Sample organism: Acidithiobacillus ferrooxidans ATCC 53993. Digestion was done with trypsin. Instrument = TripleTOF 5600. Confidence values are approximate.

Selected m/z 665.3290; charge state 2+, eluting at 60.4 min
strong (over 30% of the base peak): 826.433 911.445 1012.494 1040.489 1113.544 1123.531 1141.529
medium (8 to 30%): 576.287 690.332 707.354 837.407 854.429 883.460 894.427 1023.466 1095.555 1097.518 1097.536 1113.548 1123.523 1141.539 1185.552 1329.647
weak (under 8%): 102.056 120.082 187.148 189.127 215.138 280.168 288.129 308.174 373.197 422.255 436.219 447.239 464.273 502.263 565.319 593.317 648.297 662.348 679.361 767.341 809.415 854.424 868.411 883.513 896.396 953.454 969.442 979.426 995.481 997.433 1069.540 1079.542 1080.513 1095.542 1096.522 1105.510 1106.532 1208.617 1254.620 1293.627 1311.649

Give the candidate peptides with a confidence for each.
(itraq4)-YRENFGETIG
Reliability: secure, 99%

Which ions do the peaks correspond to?
E immonium at 102.06; F immonium at 120.08; y2 at 189.13; internal TI at 215.14; b1 at 308.17; b2 at 464.27; a3 at 565.32; b3-17 at 576.29; b3 at 593.32; a4 at 679.36; b4-17 at 690.33; b4 at 707.35; a5 at 826.43; b5-17 at 837.41; b5 at 854.43; b6-17 at 894.43; b6 at 911.45; a7 at 1012.49; b7-17 at 1023.47; b7 at 1040.49; a8 at 1113.54; b8-18 at 1123.53; b8 at 1141.54; b9 at 1254.62; parent at 1329.65

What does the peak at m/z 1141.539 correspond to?
Peak m/z 1141.539 -> b8: the first 8 residues (YRENFGET), charge 1+.

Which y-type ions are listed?
y2.

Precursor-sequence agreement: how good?
Computed m/z 665.3314, giving -3.6 ppm error.

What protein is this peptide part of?
Carbohydrate kinase family protein (DN052_05620, A0A2W1K6P3), residues 304 to 313.